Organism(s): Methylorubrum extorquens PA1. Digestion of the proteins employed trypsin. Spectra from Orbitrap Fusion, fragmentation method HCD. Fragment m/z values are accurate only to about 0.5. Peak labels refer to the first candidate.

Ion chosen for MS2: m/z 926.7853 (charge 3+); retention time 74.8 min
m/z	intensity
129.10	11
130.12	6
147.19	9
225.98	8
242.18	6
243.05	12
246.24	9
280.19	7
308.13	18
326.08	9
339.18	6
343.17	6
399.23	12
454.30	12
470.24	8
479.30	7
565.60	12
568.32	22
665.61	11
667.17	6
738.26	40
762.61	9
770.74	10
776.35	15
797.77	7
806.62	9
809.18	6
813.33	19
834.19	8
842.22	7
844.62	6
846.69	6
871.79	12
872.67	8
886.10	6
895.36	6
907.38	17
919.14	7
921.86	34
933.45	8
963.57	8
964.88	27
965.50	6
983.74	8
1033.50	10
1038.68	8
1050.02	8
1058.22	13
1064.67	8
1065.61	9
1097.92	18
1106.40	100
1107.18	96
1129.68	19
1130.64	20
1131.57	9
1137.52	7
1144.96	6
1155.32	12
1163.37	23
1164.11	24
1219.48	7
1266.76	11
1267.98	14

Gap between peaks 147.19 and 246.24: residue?
The gap equals 99.05 and corresponds to valine (V), which has a residue mass of 99.07.

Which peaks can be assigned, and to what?
147.19 y1, 246.24 y2, 933.45 y9, 1129.68 y11, 565.60 y11^2, 1266.76 y12, 762.61 y14^2, 871.79 y16^2, 907.38 y17^2, 964.88 y18^2, 1106.40 y20^2, 1163.37 y21^2, 326.08 b3, 454.30 b4, 568.32 b5, 665.61 b6, 129.10 y1-H2O, 308.13 b3-H2O

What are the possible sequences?
[-17.0265]-QTLQNPWDAFAEKHPVGSEVEGEVK
Assignment confidence: 99%